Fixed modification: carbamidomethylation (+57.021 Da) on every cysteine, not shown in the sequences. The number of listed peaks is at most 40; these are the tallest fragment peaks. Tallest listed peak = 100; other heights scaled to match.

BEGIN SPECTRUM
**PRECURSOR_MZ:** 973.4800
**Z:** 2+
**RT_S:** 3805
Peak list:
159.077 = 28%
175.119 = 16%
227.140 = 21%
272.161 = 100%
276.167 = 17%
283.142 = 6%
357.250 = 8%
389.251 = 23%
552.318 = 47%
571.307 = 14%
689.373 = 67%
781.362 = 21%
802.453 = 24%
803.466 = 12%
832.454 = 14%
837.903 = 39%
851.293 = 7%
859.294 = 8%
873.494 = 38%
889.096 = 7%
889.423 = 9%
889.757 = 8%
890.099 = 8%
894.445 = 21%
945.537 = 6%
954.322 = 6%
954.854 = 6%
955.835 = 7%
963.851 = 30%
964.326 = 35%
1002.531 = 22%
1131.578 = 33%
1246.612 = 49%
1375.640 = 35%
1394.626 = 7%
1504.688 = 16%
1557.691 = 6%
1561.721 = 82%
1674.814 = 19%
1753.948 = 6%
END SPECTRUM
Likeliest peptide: SALLGEEDEEALHYLTR - 0.99
Modifications: none
Calculated mass: 1944.9429 Da
Precursor error: +1.3 ppm
Explained intensity: 78%
Bond coverage: 15 of 16
From protein: Protein SET (SET, Q01105)
Position in protein: 106-122
Taxon: Homo sapiens
Order taken from the database: S1-A2
Labelled peaks:
272.161,b3
1561.721,y13
689.373,y5
1246.612,y10
552.318,y4
837.903,y14++
873.494,y7
1375.640,y11
1131.578,y9
159.077,b2
802.453,y6
389.251,y3
1002.531,y8
781.362,y13++
894.445,y15++
1674.814,y14
276.167,y2
175.119,y1
1504.688,y12
571.307,b6
1394.626,b13
1557.691,b14

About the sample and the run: The analysed material came from Homo sapiens. Ions fragmented via HCD.